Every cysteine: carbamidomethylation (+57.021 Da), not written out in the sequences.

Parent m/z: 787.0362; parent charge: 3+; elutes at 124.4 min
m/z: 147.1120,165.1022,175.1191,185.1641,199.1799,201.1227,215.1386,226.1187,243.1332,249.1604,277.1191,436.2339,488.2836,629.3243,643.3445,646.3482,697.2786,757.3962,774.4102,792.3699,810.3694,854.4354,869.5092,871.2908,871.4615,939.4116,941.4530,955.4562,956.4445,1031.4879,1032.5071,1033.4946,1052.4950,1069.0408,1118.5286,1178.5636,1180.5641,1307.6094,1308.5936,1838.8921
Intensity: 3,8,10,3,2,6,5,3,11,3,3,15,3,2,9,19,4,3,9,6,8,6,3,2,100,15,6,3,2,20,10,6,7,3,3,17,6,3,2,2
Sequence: LYM(+15.99)SGELELEFCPQGTLAER
Confidence in the match: very high
Formula: C102H159N25O35S2; Theoretical neutral mass: 2358.0872 Da; Explained intensity: 76%; Bonds covered: 11 of 19; Observed mass: 2358.087 Da; Residues the ladder does not order: L1-E6, G15-T16, L17-E19
Ions assigned: 175.1191 -> y1 | 488.2836 -> y4 | 646.3482 -> y6 | 774.4102 -> y7 | 871.4615 -> y8 | 436.2339 -> y8^2+ | 1031.4879 -> y9 | 1178.5636 -> y10 | 1307.6094 -> y11 | 697.2786 -> b6 | 810.3694 -> b7 | 939.4116 -> b8 | 1052.4950 -> b9 | 629.3243 -> y6-NH3 | 854.4354 -> y8-NH3 | 792.3699 -> b7-H2O | 249.1604 -> a2 | 215.1386 -> TL internal | 226.1187 -> PQ internal | 243.1332 -> EL internal | 277.1191 -> EF internal

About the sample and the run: Conditions of this sample: organism: Bdellovibrio bacteriovorus; material: cells; extract: whole cell extract; method: Q Exactive, HCD, 120 min gradient. Digestion protease: trypsin. Fragmentation was done with HCD.